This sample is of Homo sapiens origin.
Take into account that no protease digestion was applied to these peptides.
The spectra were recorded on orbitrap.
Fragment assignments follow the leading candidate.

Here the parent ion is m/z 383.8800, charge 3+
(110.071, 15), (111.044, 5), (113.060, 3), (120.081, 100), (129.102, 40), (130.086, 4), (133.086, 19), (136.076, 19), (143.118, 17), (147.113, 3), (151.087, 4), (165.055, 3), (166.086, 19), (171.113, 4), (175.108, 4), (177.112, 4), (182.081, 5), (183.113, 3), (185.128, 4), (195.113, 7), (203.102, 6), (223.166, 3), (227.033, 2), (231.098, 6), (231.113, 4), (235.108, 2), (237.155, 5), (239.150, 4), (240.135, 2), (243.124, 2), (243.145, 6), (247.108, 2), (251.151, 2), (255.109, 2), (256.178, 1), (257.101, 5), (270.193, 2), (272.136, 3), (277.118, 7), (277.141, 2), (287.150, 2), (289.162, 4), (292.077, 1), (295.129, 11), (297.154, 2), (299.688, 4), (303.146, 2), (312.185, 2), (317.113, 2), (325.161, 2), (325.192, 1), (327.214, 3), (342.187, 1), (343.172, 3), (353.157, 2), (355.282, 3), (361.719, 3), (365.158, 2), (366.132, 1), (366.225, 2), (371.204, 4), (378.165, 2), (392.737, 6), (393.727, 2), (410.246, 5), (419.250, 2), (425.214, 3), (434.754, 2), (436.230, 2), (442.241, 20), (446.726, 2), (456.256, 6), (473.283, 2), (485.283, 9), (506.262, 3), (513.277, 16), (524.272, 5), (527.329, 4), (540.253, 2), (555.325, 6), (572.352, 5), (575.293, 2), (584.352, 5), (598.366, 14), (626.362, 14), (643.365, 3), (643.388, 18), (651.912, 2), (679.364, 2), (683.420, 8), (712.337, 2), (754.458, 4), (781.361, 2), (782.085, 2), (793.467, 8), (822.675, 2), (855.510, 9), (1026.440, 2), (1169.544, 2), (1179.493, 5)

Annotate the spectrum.
y_1 (166.09); y_2 (295.13); y_4 (524.27); b_2 (171.11); b_3 (327.21); b_4 (442.24); b_5 (513.28); b_6 (626.36); b_7 (754.46); b_8 (855.51); y_2-H2O (277.12); y_3-H2O (378.17); y_4-H2O (506.26); b_4-NH3 (425.21); b_8-H2O^2 (419.25); a_2 (143.12); a_5 (485.28); a_6 (598.37); internal-RDA (343.17); internal-VRD (371.20); internal-RDAL (456.26); imm(F) (120.08)

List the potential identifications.
AVRDALKTEF
Certainty: 0.99
Competing matches: nothing close

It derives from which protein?
ATP synthase F(1) complex subunit epsilon, mitochondrial (ATP5F1E, P56381), residues 22 to 31.